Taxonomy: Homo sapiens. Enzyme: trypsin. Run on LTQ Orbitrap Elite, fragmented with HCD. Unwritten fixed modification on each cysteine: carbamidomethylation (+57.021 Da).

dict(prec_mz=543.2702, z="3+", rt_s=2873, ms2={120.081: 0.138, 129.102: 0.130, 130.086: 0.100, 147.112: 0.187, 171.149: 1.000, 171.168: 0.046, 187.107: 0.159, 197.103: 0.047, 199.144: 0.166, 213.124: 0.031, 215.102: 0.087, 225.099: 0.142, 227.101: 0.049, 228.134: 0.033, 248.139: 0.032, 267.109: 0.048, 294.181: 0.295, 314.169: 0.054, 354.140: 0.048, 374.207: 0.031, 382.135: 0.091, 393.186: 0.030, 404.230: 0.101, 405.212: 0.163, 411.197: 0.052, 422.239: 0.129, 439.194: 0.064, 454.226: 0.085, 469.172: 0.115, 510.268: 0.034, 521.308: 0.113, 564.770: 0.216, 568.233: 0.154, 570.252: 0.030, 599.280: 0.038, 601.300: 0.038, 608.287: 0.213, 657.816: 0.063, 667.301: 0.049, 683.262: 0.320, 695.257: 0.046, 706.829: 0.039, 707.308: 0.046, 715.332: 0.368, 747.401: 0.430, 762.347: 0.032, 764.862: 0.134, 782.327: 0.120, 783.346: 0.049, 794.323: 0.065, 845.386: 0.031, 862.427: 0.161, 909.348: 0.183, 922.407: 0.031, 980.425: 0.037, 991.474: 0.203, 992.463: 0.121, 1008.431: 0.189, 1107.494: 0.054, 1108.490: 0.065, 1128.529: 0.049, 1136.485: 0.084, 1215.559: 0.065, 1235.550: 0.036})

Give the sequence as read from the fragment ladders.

Taking the precursor at m/z 543.2702 with its charge of 3+, we get a neutral mass of 1626.789 Da.

y ions, from the C-terminus, starting at water plus a proton (19.018):
y1 147.112: +128.094 = K
y2 294.181: +147.069 = F
y3 422.239: +128.058 = Q
y4 521.308: +99.069 = V
y6 747.401: +226.093 = possibly E + P (order not shown)
y7 862.427: +115.026 = D
y8 991.474: +129.047 = E
y9 1128.529: +137.055 = H
y10 1215.559: +87.030 = S
What is left from the last y ion to MH+: 412.24 = residues not identified by this step

The b ions, taken from the N-terminus, build up from a proton (1.007):
b2 199.144: +198.137 = possibly V + V
b3 314.169: +115.025 = D
b(n) 1107.494: +793.325 = residues not identified by this step

Given the precursor mass, the b ion at 314.169 and the y ion at 1215.559 break bonds that are 99.08 apart: V

These steps get as far as [198.137]DVSHED[226.093]VQFK, leaving the gaps open.

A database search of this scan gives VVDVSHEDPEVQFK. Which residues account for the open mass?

198.137 Da is VV, whose residues add up to 198.137.
226.093 Da is PE, whose residues add up to 226.095.
Whole peptide: calculated 1626.789 Da, measured 1626.789.

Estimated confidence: secure
Marked peaks:
y1	147.112
y2	294.181
y3	422.239
y4	521.308
y6	747.401
y6^2	374.207
y7	862.427
y8	991.474
y9	1128.529
y9^2	564.770
y10	1215.559
y10^2	608.287
y11^2	657.816
y12^2	715.332
y13^2	764.862
b2	199.144
b3	314.169
b10	1107.494
y1-18	129.102
y1-17	130.086
y3-18	404.230
y3-17	405.212
y10-18^2	599.280
y12-17^2	706.829
a2	171.149
VS internal	187.107
SH-28 internal	197.103
VD internal	215.102
SH internal	225.099
PE internal	227.101
VQ internal	228.134
HE internal	267.109
SHE internal	354.140
HED internal	382.135
DVSH internal	439.194
PEVQ internal	454.226
PEVQF internal	601.300
Imm-F	120.081
b10+i	1108.490